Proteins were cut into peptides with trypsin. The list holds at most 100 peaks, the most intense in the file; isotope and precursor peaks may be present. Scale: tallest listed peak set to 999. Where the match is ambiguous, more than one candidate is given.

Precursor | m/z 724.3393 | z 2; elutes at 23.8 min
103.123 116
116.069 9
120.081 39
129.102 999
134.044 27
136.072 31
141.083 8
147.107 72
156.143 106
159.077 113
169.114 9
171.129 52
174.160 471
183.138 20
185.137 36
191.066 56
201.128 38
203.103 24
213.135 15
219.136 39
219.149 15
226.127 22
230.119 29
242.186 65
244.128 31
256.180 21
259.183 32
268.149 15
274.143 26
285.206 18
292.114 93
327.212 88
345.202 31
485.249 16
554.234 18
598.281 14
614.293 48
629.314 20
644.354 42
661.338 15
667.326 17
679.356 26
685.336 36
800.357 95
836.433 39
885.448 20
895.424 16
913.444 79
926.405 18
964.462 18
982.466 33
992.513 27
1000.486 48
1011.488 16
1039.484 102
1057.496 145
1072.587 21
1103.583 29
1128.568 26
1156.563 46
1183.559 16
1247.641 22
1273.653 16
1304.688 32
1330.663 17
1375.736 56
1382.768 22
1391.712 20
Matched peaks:
120.08  immonium F
134.04  y1
191.07  y2
219.15  a2
244.13  int(SGV)
292.11  y3
485.25  b4
614.29  b5
629.31  b12 2+
667.33  b6-H2O
685.34  b6
800.36  b7
885.45  a8
895.42  b8-H2O
913.44  b8
982.47  b9-H2O
1039.48  b10-H2O
1057.50  b10
1128.57  a11
1156.56  b11
Peptide matches:
* VFTHEADLSGVTGD, secure
Formula: C62H94N16O24
Monoisotopic mass: 1446.6627 Da
Mass error: +0.9 ppm
Cleavages seen: 9 of 13
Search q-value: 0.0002
Cleavage: one end was not made by the enzyme